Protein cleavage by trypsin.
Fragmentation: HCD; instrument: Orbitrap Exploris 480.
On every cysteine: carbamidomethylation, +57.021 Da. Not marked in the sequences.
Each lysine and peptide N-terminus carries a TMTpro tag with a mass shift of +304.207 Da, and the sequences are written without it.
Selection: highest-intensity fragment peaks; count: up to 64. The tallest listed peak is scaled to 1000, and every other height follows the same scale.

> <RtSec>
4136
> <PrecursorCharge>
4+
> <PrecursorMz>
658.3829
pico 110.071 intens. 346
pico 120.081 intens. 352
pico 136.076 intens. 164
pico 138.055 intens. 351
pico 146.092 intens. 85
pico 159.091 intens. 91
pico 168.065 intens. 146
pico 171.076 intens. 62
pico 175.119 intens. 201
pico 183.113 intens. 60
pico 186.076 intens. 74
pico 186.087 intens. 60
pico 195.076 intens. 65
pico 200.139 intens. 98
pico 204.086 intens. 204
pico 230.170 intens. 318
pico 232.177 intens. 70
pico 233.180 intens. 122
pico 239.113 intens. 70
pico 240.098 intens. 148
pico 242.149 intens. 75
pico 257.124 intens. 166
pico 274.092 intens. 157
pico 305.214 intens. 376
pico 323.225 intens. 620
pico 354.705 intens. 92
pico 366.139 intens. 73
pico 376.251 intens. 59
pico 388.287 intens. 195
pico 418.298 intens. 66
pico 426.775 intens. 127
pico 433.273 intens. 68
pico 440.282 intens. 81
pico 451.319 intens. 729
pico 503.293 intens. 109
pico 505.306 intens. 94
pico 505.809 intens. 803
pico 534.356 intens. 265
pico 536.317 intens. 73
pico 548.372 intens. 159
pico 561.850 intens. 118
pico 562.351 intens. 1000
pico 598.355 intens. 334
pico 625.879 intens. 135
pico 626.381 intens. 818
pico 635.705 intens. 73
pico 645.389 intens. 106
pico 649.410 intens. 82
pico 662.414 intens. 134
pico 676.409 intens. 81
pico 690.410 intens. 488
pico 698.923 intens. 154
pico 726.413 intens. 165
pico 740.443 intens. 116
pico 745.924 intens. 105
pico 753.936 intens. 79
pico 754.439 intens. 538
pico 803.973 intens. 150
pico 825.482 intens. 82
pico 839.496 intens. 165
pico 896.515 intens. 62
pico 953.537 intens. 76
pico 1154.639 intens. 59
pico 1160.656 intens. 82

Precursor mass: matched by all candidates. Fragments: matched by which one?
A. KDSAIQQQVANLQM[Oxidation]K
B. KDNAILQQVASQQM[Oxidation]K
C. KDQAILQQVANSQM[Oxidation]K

(A)
Matched b and y ions: 13 for A, 4 for B and 4 for C.

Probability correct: 99%
Ion assignments:
| m/z | ion |
|---|---|
| 451.319 | y1+ |
| 598.355 | y2+ |
| 726.413 | y3+ |
| 839.496 | y4+ |
| 953.537 | y5+ |
| 426.775 | b2++ |
| 505.809 | b4++ |
| 562.351 | b5++ |
| 626.381 | b6++ |
| 690.410 | b7++ |
| 754.439 | b8++ |
| 803.973 | b9++ |
| 896.515 | b11++ |
| 534.356 | y2-CH4SO+ |
| 662.414 | y3-CH4SO+ |
| 745.924 | b8-NH3++ |
| 186.087 | internal AN |
| 242.149 | internal IQ |
| 257.124 | internal QQ |
| 305.214 | whole tag |